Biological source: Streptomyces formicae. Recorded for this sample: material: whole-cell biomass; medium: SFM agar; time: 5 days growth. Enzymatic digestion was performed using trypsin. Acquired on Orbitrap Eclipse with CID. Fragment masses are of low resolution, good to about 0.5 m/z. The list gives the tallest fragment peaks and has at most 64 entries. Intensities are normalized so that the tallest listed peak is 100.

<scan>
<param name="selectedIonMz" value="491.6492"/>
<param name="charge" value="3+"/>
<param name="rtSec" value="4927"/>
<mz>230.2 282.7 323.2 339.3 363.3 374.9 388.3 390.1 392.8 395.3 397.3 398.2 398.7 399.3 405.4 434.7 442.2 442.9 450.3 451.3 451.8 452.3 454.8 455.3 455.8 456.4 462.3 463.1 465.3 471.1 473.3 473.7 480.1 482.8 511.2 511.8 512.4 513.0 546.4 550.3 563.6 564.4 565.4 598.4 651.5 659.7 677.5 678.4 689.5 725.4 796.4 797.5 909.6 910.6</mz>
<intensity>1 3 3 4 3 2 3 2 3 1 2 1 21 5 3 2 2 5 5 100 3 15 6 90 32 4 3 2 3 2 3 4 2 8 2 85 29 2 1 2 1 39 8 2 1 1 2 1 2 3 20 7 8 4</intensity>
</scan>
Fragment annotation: 282.7 is y2^2 | 339.3 is y3^2 | 363.3 is b4^2 | 374.9 is y4^2 | 398.7 is b5^2 | 451.3 is y1 | 455.3 is b6^2 | 473.3 is b2-H2O | 511.8 is b7^2 | 564.4 is y2 | 565.4 is y2 M+1 | 677.5 is y3 | 678.4 is y3 M+1 | 725.4 is b4 | 796.4 is b5 | 797.5 is b5 M+1 | 909.6 is b6 | 910.6 is b6 M+1
Peptide: [TMTpro]-VSYAALLK[TMTpro] [99%]
Mods: a TMTpro tag on the N-terminus and a TMTpro tag on K8
Calculated monoisotopic mass: 1471.9259 Da
Explained intensity: 71%
Bond coverage: 4 of 7
Protein: Peptide methionine sulfoxide reductase MsrA (msrA, A0A291QEF7)
Species: Streptomyces formicae
Precursor neutral mass: 1471.926 Da
Order not shown by the fragments: V1-A4